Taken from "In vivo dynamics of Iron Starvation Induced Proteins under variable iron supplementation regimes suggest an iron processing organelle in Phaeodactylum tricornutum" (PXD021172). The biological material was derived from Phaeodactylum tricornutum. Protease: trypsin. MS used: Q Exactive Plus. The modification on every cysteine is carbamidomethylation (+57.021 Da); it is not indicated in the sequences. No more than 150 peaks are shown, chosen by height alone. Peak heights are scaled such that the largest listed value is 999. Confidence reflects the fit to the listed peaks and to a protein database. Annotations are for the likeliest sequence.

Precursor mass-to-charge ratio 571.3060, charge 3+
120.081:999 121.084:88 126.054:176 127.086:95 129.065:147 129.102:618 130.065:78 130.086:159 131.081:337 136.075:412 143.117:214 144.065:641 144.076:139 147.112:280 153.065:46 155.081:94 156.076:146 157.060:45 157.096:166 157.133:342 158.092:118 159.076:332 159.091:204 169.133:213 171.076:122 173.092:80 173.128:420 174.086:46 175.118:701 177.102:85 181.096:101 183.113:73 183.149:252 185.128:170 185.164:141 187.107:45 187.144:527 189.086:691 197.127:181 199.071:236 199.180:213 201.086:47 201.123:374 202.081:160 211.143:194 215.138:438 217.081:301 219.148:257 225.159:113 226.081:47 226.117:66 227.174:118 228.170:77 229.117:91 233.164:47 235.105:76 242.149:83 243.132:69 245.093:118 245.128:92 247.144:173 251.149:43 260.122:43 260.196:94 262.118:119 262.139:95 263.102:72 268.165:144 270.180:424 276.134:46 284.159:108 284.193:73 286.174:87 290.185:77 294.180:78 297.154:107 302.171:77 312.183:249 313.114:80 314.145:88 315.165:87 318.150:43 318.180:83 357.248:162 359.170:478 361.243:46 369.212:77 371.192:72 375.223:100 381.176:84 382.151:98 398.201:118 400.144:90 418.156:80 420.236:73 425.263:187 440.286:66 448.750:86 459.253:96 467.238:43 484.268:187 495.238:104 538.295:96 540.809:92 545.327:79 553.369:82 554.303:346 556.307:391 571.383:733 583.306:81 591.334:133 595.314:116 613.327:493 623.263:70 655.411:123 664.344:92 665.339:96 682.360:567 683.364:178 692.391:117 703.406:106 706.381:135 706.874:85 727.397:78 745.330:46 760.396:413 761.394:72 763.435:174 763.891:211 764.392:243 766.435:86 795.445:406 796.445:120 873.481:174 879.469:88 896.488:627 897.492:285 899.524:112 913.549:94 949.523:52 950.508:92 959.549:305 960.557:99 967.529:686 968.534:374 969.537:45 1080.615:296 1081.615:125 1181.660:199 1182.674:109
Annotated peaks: {"175.12": "y(1)", "189.09": "a(2)", "967.53": "y(8)", "896.49": "y(7)", "682.36": "y(5)", "760.40": "b(14)-H2O 2+", "795.45": "y(6)", "968.53": "y(8) iso1", "554.30": "y(4)", "217.08": "b(2)", "1080.62": "y(9)", "897.49": "y(7) iso1", "199.07": "b(2)-H2O", "1181.66": "y(10)", "425.26": "y(3)", "484.27": "y(8) 2+", "683.36": "y(5) iso1", "268.17": "TLA-H2O internal", "591.33": "y(10) 2+", "1081.62": "y(9) iso1", "796.45": "y(6) iso1", "158.09": "y(1)-NH3", "284.16": "SLT-H2O internal", "297.15": "NSL-H2O internal", "665.34": "y(5)-NH3", "950.51": "y(8)-NH3", "540.81": "y(9) 2+", "664.34": "y(5)-H2O", "400.14": "b(4)-H2O", "879.47": "y(7)-NH3", "286.17": "TLA internal", "315.17": "NSL internal", "448.75": "y(7) 2+", "313.11": "b(3)-H2O", "418.16": "b(4)", "302.17": "SLT internal", "371.19": "LQE internal", "949.52": "y(8)-H2O", "969.54": "y(8) iso2"}
Candidates:
- DTNSLTLATLQEIHR (99%)
Modifications: none | Calculated mass: 1710.8901 Da | Error: +3.6 ppm | Matched intensity: 32% | Bonds covered: 11 of 14 | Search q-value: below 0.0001 | From protein: USP domain-containing protein (PTTT1_LOCUS12765, A0A8J9T909) | Organism: Phaeodactylum tricornutum | Neutral mass: 1710.896 Da | Order taken from the database: D1-T2, N3-S4, I13-H14
Likely co-fragmented peptide: GVLLFGPPGTGK, charge 2, m/z 571.83; its peaks: y(1) 147.11, b(2) 157.10, b(3) 270.18, y(5) 459.25, y(6) 556.31, y(7) 613.33, y(9) 873.48